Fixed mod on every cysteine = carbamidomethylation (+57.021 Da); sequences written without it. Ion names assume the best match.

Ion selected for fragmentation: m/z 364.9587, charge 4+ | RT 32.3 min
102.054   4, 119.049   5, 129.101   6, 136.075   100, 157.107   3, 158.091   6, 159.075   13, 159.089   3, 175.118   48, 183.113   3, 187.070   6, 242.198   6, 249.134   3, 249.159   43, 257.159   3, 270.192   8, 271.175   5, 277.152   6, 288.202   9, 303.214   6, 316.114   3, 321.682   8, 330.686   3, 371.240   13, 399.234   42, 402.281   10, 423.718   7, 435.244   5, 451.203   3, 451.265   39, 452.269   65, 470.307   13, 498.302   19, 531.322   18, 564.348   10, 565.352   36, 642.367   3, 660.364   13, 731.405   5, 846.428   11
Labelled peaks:
| m/z | ion |
|---|---|
| 175.118 | y1 +R |
| 303.214 | y2 +K |
| 402.281 | y3 +V |
| 531.322 | y4 +E |
| 660.364 | y5 +E |
| 330.686 | y5++ |
| 731.405 | y6 +A |
| 846.428 | y7 +D |
| 423.718 | y7++ |
| 270.192 | b2 +RL |
| 399.234 | b3 +E |
| 498.302 | b4 +V |
| 157.107 | y1-H2O |
| 158.091 | y1-NH3 |
| 257.159 | y4-H2O++ |
| 321.682 | y5-H2O++ |
| 242.198 | a2 |
| 371.240 | a3 |
| 470.307 | a4 |
| 316.114 | int(DAE) |
| 102.054 | imm E |
Proposed peptide: RLEVIDAEEVKR
Estimated probability: 0.99
Calculated mass: 1455.8045 Da; Error: +0.8 ppm; Explained intensity: 41%; Backbone bonds with an ion: 10 of 11; From protein: Peptidase M16 family potein, putative (TGME49_236210, A0A125YS93); Location: 461-472; Taxon: Toxoplasma gondii; Order taken from the database: R1-L2

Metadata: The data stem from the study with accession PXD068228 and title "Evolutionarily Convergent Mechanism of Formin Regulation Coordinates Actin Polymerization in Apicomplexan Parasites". Organism: Toxoplasma gondii ME49. The sample: strain: ME49; extract: in-gel tryptic digest. Protease for the digest: trypsin. The instrument was Orbitrap Eclipse.